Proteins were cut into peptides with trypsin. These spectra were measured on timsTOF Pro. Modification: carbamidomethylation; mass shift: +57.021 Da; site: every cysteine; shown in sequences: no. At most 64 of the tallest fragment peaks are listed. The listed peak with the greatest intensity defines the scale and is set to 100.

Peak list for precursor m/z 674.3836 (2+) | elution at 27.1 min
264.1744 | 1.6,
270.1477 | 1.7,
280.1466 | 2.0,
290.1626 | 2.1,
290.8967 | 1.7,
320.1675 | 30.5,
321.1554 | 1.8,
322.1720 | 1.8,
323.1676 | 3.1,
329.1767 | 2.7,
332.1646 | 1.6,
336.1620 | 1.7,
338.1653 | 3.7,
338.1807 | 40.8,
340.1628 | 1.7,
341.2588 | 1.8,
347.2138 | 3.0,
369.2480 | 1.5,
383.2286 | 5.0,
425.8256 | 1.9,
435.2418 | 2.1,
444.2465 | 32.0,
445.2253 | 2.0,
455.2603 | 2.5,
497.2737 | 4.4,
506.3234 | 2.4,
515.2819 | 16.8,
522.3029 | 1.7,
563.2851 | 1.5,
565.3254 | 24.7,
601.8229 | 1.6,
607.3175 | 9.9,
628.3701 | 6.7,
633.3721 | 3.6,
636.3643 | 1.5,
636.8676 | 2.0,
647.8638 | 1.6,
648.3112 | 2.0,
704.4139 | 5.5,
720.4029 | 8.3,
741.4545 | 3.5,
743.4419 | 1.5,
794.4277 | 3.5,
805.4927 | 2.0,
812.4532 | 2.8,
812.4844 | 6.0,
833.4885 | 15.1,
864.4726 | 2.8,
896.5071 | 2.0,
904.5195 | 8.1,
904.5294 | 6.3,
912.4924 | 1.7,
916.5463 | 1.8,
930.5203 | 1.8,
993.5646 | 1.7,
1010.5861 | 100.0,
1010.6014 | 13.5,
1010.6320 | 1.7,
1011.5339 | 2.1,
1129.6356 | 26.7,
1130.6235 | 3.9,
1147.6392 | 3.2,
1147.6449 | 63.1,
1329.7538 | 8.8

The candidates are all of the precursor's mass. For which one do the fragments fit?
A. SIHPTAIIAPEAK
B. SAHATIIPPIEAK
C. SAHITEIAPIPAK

A

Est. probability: 99%
Peak annotations: 320.1675 = b3-H2O, 329.1767 = y3-H2O, 338.1807 = b3, 369.2480 = internal AIIA, 383.2286 = internal PTAI, 435.2418 = b4, 444.2465 = y4, 497.2737 = y5-H2O, 515.2819 = y5, 565.3254 = y11-H2O++, 607.3175 = b6, 628.3701 = y6, 720.4029 = b7, 741.4545 = y7, 805.4927 = a8, 812.4844 = y8, 833.4885 = b8, 896.5071 = y9-NH3, 904.5294 = b9, 993.5646 = y10-NH3, 1010.5861 = y10, 1129.6356 = y11-H2O, 1130.6235 = b11, 1147.6449 = y11